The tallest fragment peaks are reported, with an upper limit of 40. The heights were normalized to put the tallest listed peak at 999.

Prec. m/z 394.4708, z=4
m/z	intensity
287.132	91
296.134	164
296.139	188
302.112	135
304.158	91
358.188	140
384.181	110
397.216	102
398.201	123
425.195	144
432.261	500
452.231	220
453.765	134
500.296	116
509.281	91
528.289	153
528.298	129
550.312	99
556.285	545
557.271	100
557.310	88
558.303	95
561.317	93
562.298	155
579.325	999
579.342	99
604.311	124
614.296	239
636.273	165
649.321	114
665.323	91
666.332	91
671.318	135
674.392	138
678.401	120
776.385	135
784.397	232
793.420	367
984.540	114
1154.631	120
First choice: IIGHTFIDVFERK
Certainty: firm, 99%
Modified residues: none | Cleavages seen: 6 of 12 | Protein match: GMP synthase [glutamine-hydrolyzing] (guaA, A0ABY6HYM2) | Protein positions: 301-313 | Taxon: Candidatus Lokiarchaeum
What each peak is: 296.139 GHT internal, 397.216 y6 2+, 432.261 y3, 453.765 y7 2+, 561.317 y4-H2O, 562.298 y4-NH3, 579.325 y4, 666.332 y11-NH3 2+, 678.401 y5, 776.385 y6-NH3, 793.420 y6, 1154.631 y9

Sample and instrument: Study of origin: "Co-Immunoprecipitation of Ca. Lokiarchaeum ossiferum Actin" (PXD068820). Species: Candidatus Lokiarchaeum ossiferum. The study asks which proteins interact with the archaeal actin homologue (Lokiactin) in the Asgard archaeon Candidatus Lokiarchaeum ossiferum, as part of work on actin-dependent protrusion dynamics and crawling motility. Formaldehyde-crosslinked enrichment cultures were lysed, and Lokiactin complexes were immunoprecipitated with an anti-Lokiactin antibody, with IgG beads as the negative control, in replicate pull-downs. Mild formaldehyde crosslinking, detergent lysis, anti-Lokiactin or IgG magnetic-bead IP; on-bead LysC/trypsin digestion, C18 StageTips; nanoLC (Aurora C18, 60 min gradient) on timsTOF HT in DDA-PASEF mode; FragPipe label-free quantification. Digestion of the proteins employed trypsin. Instrument | timsTOF HT.